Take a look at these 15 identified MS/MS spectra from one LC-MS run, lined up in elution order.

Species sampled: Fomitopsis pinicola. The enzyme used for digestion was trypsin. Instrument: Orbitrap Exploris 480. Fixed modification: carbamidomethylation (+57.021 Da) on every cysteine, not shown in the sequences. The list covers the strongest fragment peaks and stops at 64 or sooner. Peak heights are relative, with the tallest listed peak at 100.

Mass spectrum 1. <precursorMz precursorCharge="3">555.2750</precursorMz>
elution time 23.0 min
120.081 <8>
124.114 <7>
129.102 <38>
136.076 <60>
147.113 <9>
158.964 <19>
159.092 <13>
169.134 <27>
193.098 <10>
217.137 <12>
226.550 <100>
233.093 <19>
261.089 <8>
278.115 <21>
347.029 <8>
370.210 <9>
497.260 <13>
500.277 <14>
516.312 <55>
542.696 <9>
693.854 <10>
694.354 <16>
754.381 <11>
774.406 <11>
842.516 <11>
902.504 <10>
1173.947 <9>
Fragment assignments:
147.113 y1 +K
516.312 y5
842.516 y9
693.854 y15^2+
278.115 b2 +YN
129.102 y1-H2O
261.089 b2-NH3
370.210 internal PGSK
136.076 Y immonium
694.354 y15^2+ isotope
Proposed peptide: YNPGGM(+15.99)DAGVAVPGSKK
Conf.: probable, 90%
Competing matches: nothing close
Theoretical neutral mass: 1662.8036 Da
Error: -0.2 ppm
Precursor neutral mass: 1662.803 Da
Stretches of unproven order: Y1-N2, P3-A8, G9-V12, P13-K16

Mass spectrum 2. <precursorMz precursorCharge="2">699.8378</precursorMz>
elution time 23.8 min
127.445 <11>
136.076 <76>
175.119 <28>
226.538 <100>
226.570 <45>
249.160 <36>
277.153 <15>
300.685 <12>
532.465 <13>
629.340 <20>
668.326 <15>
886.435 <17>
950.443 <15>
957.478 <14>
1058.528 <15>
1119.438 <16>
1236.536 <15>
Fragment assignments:
175.119 y1 +R
629.340 y6
950.443 y9 +SSM(+15.99)
277.153 b2 +YL
886.435 y9-CH4SO
957.478 y10-CH4SO
1058.528 y11-CH4SO
249.160 a2
136.076 Y immonium
Proposed peptide: YLTASSM(+15.99)VSGNPR
Conf.: probable, 90%
Competing matches: nothing close
Theoretical neutral mass: 1397.6609 Da
Error: +0.1 ppm
Precursor neutral mass: 1397.661 Da
Stretches of unproven order: Y1-L2, T3-A4, S5-M7, V8-P12

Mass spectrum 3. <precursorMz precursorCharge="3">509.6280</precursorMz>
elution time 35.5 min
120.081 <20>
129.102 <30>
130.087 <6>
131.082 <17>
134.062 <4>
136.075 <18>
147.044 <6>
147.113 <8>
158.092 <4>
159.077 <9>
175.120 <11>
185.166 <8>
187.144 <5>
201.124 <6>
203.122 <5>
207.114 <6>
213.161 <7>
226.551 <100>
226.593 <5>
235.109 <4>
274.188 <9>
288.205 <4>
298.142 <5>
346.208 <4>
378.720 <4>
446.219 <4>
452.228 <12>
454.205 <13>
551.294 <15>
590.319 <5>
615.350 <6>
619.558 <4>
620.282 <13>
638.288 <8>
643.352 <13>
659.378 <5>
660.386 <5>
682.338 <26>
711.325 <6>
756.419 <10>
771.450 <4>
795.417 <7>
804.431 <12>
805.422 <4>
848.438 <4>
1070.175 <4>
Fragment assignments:
147.113 y1 +K
346.208 y3 +AQ
659.378 y6 +AEL
756.419 y7 +P
378.720 y7^2+
643.352 b5
771.450 b6 +K
129.102 y1-H2O
130.087 y1-NH3
120.081 F immonium
Proposed peptide: FRLPEKPAELAQK
Conf.: probable, 90%
Competing matches: nothing close
Theoretical neutral mass: 1525.8617 Da
Error: +0.3 ppm
Precursor neutral mass: 1525.862 Da
Stretches of unproven order: F1-E5, A8-L10, A11-Q12
Likely co-fragmented peptide: SSHAAPSPLMVYNR, 3+, precursor 510.59. Ions: y1 175.120, y3 452.228, b5 454.205, y4 551.294, b7 638.288, y5 682.338, y6 795.417

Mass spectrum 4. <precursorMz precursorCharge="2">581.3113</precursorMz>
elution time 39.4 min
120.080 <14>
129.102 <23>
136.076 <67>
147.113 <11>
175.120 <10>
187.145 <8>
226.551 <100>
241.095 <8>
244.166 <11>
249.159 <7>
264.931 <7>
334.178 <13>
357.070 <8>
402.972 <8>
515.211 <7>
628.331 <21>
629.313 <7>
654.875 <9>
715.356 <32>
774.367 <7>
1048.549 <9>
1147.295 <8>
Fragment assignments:
147.113 y1 +K
244.166 y2 +P
628.331 y6
715.356 y7 +S
334.178 b3 +LGY
129.102 y1-H2O
136.076 Y immonium
Proposed peptide: LGYLSPSEAPK
Conf.: secure, 99%
Competing matches: nothing close
Theoretical neutral mass: 1160.6077 Da
Error: +0.3 ppm
Precursor neutral mass: 1160.608 Da
Stretches of unproven order: L1-Y3, P6-A9

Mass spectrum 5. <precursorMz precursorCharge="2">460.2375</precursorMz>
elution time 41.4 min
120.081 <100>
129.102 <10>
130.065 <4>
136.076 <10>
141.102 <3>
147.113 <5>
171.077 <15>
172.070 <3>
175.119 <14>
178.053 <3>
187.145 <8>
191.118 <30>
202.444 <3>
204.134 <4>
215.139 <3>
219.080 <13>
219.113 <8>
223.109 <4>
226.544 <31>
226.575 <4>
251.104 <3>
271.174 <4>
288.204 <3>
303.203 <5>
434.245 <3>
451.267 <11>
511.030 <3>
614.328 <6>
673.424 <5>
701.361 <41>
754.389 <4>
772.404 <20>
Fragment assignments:
175.119 y1 +R
288.204 y2 +I
451.267 y3 +Y
614.328 y4 +Y
701.361 y5 +S
772.404 y6 +A
219.113 b2 +FA
271.174 y2-NH3
434.245 y3-NH3
754.389 y6-H2O
191.118 a2
223.109 internal SY-CO
251.104 internal SY
120.081 F immonium
136.076 Y immonium
Proposed peptide: FASYYIR
Conf.: secure, 99%
Competing matches: nothing close
Theoretical neutral mass: 918.4600 Da
Error: +0.5 ppm
Precursor neutral mass: 918.460 Da
Stretches of unproven order: none

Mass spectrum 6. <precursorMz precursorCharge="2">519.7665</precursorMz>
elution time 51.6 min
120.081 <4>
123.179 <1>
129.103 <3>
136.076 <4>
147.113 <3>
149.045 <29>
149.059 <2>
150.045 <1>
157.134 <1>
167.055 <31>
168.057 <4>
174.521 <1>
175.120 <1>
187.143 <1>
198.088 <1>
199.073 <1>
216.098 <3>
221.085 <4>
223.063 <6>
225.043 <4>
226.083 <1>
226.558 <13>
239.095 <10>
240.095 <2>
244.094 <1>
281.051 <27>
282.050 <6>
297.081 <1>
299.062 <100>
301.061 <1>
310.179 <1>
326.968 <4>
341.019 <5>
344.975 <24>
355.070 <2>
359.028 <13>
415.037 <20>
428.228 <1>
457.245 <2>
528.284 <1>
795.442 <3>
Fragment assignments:
147.113 y1 +K
310.179 y2 +Y
457.245 y3 +F
528.284 y4 +A
795.442 y7 +GPL
244.094 b2 +NE
129.103 y1-H2O
226.083 b2-H2O
216.098 a2
120.081 F immonium
136.076 Y immonium
Proposed peptide: NEGPLAFYK
Conf.: probable, 90%
Competing matches: nothing close
Theoretical neutral mass: 1037.5182 Da
Error: +0.2 ppm
Precursor neutral mass: 1037.518 Da
Stretches of unproven order: N1-E2, G3-L5

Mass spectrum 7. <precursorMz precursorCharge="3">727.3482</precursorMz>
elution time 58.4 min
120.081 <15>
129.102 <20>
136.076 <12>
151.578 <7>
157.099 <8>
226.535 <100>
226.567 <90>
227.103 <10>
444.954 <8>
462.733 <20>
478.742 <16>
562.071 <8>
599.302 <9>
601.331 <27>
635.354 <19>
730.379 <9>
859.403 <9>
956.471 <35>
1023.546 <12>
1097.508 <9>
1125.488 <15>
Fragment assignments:
601.331 y5
730.379 y6 +E
859.403 y7 +E
956.471 y8 +P
478.742 y8^2+
157.099 b2 +VG
1125.488 b10
129.102 a2
1097.508 a10
136.076 Y immonium
Proposed peptide: VGDYYYHGLGVPEEPETVR
Conf.: probable, 90%
Competing matches: nothing close
Theoretical neutral mass: 2179.0222 Da
Error: +0.3 ppm
Precursor neutral mass: 2179.023 Da
Stretches of unproven order: V1-G2, D3-G10, P15-R19

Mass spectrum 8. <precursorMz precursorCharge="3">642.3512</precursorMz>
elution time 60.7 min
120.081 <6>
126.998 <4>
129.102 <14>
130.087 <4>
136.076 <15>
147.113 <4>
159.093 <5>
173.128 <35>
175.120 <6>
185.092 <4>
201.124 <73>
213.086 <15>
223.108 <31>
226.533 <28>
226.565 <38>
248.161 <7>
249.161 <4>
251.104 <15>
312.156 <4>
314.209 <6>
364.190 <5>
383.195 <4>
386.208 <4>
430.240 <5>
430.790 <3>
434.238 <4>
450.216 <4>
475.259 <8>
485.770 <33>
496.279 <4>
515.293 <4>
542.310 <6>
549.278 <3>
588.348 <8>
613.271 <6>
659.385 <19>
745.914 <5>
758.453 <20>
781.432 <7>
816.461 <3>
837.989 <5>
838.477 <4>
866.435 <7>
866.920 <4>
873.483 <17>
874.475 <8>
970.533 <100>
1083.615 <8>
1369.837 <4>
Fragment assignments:
147.113 y1 +K
248.161 y2 +T
434.238 y3 +W
745.914 y13^2+
781.432 y14^2+ +A
837.989 y15^2+ +I
251.104 b2 +SY
364.190 b3 +I
129.102 y1-H2O
130.087 y1-NH3
223.108 a2
136.076 Y immonium
159.093 W immonium
Proposed peptide: SYIATASQDKTVLIWTK
Conf.: probable, 90%
Competing matches: nothing close
Theoretical neutral mass: 1924.0306 Da
Error: +0.6 ppm
Precursor neutral mass: 1924.032 Da
Stretches of unproven order: S1-Y2, T5-I14
Likely co-fragmented peptide: TVIPDVAINSVR, 2+, precursor 642.37. Ions: y1 175.120, b2 201.124, b3 314.209, y5 588.348, y6 659.385, y7 758.453, y8 873.483, y9 970.533, y10 1083.615

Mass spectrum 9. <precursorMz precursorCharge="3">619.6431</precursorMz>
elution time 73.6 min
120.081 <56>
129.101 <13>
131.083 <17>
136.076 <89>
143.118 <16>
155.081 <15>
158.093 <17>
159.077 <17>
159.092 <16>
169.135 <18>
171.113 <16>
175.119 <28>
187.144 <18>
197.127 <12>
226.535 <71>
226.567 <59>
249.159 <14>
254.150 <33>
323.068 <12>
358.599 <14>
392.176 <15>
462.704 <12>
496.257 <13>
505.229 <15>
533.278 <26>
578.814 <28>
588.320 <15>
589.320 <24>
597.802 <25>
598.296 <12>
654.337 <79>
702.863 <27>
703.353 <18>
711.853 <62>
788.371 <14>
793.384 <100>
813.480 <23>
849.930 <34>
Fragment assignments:
175.119 y1 +R
589.320 y5
533.278 y9^2+
597.802 y10^2+ +E
654.337 y11^2+ +L
711.853 y12^2+ +D
793.384 y13^2+ +Y
849.930 y14^2+ +L
159.077 b2 +GT
158.093 y1-NH3
788.371 y7-NH3
703.353 y12-NH3^2+
254.150 b3-H2O
131.083 a2
505.229 internal DLEF
120.081 F immonium
136.076 Y immonium
Proposed peptide: GTLYDLEFLTDNSGRR
Conf.: secure, 99%
Competing matches: nothing close
Theoretical neutral mass: 1855.9064 Da
Error: +0.6 ppm
Precursor neutral mass: 1855.907 Da
Stretches of unproven order: G1-T2, F8-D11, N12-R15

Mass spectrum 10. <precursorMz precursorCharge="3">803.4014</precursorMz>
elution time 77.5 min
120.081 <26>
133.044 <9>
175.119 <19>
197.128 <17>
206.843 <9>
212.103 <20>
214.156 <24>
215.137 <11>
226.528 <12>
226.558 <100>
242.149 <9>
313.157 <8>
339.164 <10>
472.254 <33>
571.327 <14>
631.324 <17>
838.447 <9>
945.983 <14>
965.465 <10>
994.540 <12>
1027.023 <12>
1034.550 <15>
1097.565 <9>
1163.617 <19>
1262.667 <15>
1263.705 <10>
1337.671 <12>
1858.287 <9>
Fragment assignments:
175.119 y1 +R
472.254 y4 +PAE
571.327 y5 +V
1034.550 y9
1163.617 y10 +E
1262.667 y11 +V
242.149 b2 +QL
339.164 b3-H2O
214.156 a2
120.081 F immonium
Proposed peptide: QLDPNMTAQFVEFSTKVPAER
Conf.: probable, 90%
Competing matches: nothing close
Theoretical neutral mass: 2407.1842 Da
Error: -0.8 ppm
Precursor neutral mass: 2407.182 Da
Stretches of unproven order: Q1-L2, D3-F10, F13-K16, P18-E20

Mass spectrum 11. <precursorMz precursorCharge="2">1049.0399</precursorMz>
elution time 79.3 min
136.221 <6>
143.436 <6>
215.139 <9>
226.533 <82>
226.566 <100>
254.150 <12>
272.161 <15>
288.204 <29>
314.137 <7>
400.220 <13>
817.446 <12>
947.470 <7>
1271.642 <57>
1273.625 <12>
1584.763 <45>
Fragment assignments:
288.204 y2 +IR
817.446 y7
1271.642 y11
1584.763 y14 +PTD
215.139 b2 +LT
272.161 b3 +G
254.150 b3-H2O
314.137 internal PTD
400.220 internal TGLQ
Proposed peptide: LTGLQPTDPEVETELADIR
Conf.: probable, 90%
Competing matches: nothing close
Theoretical neutral mass: 2096.0637 Da
Error: +0.7 ppm
Precursor neutral mass: 2096.065 Da
Stretches of unproven order: L1-T2, L4-Q5, P6-D8, P9-E12, T13-D17, I18-R19

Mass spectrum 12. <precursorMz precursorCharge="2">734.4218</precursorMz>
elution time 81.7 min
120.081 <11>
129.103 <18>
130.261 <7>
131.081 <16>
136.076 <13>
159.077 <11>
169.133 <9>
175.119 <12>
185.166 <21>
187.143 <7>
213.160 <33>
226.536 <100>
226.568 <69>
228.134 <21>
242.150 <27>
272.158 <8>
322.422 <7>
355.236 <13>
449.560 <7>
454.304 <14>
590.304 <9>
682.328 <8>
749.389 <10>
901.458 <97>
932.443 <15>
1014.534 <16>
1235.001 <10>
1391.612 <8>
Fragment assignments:
175.119 y1 +R
590.304 y5
901.458 y8 +PVD
1014.534 y9 +I
213.160 b2 +VL
454.304 b4 +LQ
185.166 a2
355.236 internal LLQ
Proposed peptide: VLLQIPVDVQMGR
Conf.: probable, 90%
Competing matches: nothing close
Theoretical neutral mass: 1466.8279 Da
Error: +0.8 ppm
Precursor neutral mass: 1466.829 Da
Stretches of unproven order: V1-L2, L3-Q4, P6-D8, V9-G12

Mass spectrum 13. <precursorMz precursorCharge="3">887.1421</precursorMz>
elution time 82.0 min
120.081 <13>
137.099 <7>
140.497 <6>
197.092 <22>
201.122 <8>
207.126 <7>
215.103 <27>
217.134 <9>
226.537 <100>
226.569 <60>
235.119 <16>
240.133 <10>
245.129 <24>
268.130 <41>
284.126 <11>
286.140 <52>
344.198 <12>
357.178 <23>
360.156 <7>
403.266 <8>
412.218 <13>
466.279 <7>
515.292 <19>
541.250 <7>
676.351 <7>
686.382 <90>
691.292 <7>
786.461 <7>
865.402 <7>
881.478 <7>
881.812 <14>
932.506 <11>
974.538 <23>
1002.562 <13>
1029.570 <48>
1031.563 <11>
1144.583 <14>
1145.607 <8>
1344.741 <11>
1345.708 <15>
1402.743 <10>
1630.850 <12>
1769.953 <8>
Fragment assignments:
403.266 y3 +KQK
686.382 y6 +PAD
932.506 y8 +FV
1029.570 y9 +P
515.292 y9^2+
1144.583 y10 +D
1344.741 y12 +SI
215.103 b2 +(+42.01)-AT
286.140 b3 +A
357.178 b4 +A
1402.743 b14
1630.850 b16 +ID
197.092 b2-H2O
268.130 b3-H2O
881.478 precursor-NH3^3+
201.122 internal IS
207.126 internal PH-CO
217.134 internal PF-CO
235.119 internal PH
245.129 internal PF
284.126 internal PAD
344.198 internal PFV
360.156 internal DPF
412.218 internal PADK
120.081 F immonium
881.812 precursor-NH3^3+ isotope
Proposed peptide: (+42.01)-ATAANSVPHPTLISIDPFVPADKQK
Conf.: probable, 90%
Competing matches: nothing close
Theoretical neutral mass: 2658.4017 Da
Error: +1.0 ppm
Precursor neutral mass: 2658.404 Da
Stretches of unproven order: A1-T2, N5-I13, F18-V19, P20-D22, K23-K25

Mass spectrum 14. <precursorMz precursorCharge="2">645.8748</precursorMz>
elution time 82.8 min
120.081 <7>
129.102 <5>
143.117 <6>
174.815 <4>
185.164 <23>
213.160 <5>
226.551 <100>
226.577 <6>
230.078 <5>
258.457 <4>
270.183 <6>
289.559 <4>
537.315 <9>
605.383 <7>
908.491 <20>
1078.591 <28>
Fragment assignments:
605.383 y5
908.491 y8 +TSD
1078.591 y10 +GI
213.160 b2 +IV
270.183 b3 +G
185.164 a2
120.081 F immonium
Proposed peptide: IVGITSDFGLLR
Conf.: probable, 90%
Competing matches: nothing close
Theoretical neutral mass: 1289.7343 Da
Error: +0.5 ppm
Precursor neutral mass: 1289.735 Da
Stretches of unproven order: I1-V2, T5-D7, F8-R12

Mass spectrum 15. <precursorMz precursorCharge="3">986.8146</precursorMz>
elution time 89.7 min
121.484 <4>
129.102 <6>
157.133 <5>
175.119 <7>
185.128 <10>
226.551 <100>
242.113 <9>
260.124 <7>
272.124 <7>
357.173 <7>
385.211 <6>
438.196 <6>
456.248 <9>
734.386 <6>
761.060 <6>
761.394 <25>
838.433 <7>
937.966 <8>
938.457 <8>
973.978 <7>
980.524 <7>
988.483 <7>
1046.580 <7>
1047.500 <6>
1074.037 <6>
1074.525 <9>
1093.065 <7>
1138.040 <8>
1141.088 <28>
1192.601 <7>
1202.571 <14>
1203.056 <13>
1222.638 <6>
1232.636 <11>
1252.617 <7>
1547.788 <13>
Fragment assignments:
175.119 y1 +R
1047.500 y8
1232.636 y10 +GK
937.966 y18^2+
1138.040 y22^2+
1202.571 y23^2+ +E
185.128 b2 +AL
385.211 b4 +AE
456.248 b5 +A
157.133 a2
272.124 internal AEA
Proposed peptide: ALAEAVEEAEAGGASAAEVGKVESEWLER
Conf.: probable, 90%
Competing matches: nothing close
Theoretical neutral mass: 2957.4254 Da
Error: -1.2 ppm
Precursor neutral mass: 2957.422 Da
Stretches of unproven order: A1-L2, A3-E4, E8-A11, G12-V19, G20-K21, V22-E28